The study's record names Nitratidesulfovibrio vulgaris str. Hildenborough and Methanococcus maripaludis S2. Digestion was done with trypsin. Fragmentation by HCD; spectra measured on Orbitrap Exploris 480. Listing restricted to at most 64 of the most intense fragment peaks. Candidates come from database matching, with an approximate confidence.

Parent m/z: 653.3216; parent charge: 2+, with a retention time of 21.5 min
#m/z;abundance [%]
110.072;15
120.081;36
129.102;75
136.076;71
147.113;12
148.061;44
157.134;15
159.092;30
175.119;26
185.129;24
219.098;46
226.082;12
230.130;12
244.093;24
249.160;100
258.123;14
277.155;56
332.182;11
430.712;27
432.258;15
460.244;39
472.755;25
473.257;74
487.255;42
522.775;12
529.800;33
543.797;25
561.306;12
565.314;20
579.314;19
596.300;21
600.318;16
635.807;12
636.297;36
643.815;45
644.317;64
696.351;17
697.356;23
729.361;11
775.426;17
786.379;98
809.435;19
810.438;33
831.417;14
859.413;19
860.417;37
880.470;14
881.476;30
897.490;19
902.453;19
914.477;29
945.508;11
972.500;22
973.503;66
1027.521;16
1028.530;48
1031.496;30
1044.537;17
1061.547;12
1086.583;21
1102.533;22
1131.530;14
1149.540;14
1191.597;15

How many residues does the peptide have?
11 residues.

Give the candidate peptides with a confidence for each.
WAEAMREISGR (99%)

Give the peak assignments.
644.32  p-H2O^2
460.24  y8^2
159.09  imm W
1031.50  y9-NH3
175.12  y1
1102.53  y10-NH3
902.45  y8-NH3
432.26  y4
258.12  b2
831.42  y7-NH3
1131.53  b10
230.13  a2
561.31  y5
Likely co-fragmented peptide: LYMKEHGILAE [z=2] - y1 148.06, y2 219.10, b2 277.16, y3 332.18, b7 859.41, b8 972.50, y9 1027.52